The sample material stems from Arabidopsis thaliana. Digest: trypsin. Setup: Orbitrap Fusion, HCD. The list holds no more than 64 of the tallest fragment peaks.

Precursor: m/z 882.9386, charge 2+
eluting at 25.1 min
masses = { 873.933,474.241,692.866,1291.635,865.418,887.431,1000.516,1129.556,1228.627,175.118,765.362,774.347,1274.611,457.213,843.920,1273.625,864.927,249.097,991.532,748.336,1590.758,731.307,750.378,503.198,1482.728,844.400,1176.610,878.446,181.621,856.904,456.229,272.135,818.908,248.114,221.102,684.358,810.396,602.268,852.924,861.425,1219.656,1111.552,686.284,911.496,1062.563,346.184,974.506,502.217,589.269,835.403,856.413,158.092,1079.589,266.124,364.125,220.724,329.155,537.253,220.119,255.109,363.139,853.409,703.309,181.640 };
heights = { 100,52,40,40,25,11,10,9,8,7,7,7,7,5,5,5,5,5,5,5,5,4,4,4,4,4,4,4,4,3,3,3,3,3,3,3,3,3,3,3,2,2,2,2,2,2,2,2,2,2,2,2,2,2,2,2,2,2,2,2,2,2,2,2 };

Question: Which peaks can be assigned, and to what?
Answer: y1 +R at 175.118, y3 +GN at 346.184, y4 +Q at 474.241, y5 +D at 589.269, y6 +N at 703.309, y7 +A at 774.347, y8 +I at 887.431, y9 +I at 1000.516, y10 +E at 1129.556, y11 +V at 1228.627, y12^2 +R at 692.866, y13^2 +D at 750.378, y14^2 +H at 818.908, b2 +QH at 266.124, b4 +DR at 537.253, b6 +VE at 765.362, b7 +I at 878.446, b8 +I at 991.532, b9 +A at 1062.563, b10 +N at 1176.610, b11 +D at 1291.635, b14 +QGN at 1590.758, y1-NH3 at 158.092, y2-NH3 at 272.135, y3-NH3 at 329.155, y4-H2O at 456.229, y4-NH3 at 457.213, y6-NH3 at 686.284, y10-H2O at 1111.552, y12-NH3^2 at 684.358, y13-NH3 at 1482.728, y14-NH3^2 at 810.396, b2-H2O at 248.114, b2-NH3 at 249.097, b3-H2O at 363.139, b3-NH3 at 364.125, b6-NH3 at 748.336, b7-NH3 at 861.425, b8-NH3 at 974.506, b11-H2O at 1273.625, b11-NH3 at 1274.611, p-H2O^2 at 873.933

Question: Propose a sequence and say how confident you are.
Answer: QHDRVEIIANDQGNR 99%

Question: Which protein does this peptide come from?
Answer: Heat shock 70 kDa protein 3 (HSP70-3, O65719), residues 25 to 39; the same sequence is also encoded elsewhere (other genes: 9).

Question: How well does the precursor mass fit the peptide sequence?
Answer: That is an error of -2.1 ppm, since the calculated m/z is 882.9404.

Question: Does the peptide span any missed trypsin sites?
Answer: 1 left uncut: after R4.

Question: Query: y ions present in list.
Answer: y1, y3, y4, y5, y6, y7, y8, y9, y10, y11, y12, y13 and y14.